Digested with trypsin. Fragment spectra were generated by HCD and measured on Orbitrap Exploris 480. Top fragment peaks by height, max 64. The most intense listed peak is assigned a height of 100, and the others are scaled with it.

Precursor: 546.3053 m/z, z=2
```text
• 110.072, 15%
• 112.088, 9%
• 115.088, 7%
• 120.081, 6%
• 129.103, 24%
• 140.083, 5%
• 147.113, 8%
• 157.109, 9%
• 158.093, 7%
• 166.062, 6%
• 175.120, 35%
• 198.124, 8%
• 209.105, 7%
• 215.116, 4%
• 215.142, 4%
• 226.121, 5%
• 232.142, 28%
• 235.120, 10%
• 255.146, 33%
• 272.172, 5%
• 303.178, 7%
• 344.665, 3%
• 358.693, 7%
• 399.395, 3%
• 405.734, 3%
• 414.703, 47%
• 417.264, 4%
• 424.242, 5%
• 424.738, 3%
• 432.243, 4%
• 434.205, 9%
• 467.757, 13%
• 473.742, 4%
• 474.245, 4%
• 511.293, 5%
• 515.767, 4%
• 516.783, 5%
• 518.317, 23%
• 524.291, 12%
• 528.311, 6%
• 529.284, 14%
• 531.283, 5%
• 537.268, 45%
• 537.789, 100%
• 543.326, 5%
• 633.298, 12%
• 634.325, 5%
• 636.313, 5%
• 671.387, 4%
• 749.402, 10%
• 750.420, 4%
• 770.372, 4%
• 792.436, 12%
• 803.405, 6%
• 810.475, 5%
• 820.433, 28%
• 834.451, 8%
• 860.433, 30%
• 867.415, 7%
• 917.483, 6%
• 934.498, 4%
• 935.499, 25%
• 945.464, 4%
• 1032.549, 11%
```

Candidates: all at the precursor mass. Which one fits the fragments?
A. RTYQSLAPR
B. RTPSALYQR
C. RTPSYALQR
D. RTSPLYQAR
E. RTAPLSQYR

A fits best. Matched b and y ions per candidate: 10 for A, 5 for B, 5 for C, 5 for D and 4 for E.

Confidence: firm
Matched peaks:
- imm. R-NH3, 112.088
- y1-H2O, 157.109
- y1-NH3, 158.093
- y1, 175.120
- y2-NH3, 255.146
- y2, 272.172
- precursor-NH3(2+), 537.789
- y5, 543.326
- b5, 636.313
- y6, 671.387
- b6, 749.402
- a7, 792.436
- b7-NH3, 803.405
- b7, 820.433
- y7, 834.451
- b8, 917.483
- y8, 935.499